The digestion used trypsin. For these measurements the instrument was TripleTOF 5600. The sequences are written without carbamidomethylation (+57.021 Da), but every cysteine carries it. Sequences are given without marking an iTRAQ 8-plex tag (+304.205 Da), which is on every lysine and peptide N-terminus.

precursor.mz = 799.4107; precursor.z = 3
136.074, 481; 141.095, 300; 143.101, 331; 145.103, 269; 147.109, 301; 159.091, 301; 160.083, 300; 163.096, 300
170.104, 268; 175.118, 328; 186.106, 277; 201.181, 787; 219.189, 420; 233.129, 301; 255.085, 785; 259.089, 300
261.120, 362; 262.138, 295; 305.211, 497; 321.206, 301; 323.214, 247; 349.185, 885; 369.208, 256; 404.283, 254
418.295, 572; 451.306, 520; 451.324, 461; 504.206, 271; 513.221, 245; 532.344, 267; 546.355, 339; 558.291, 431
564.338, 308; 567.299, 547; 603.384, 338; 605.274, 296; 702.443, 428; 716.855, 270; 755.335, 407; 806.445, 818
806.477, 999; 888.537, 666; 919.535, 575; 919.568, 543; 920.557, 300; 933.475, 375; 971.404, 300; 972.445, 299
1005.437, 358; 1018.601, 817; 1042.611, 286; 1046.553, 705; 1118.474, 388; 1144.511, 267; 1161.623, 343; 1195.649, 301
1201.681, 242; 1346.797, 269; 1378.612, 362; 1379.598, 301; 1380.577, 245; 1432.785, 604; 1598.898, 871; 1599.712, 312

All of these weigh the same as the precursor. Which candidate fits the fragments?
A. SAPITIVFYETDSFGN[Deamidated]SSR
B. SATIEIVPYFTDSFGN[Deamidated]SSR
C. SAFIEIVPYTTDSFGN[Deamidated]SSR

Answer: B
Count the b and y ions that match: 5 for A, 11 for B and 5 for C.

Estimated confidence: 0.98
Peak labels: 136.074 -> immonium Y; 175.118 -> y1; 261.120 -> y5++; 305.211 -> cleaved tag; 349.185 -> y3; 504.206 -> y5-NH3; 564.338 -> b3; 755.335 -> y7; 806.445 -> b5; 919.535 -> b6; 971.404 -> y9; 1018.601 -> b7; 1118.474 -> y10; 1378.612 -> y12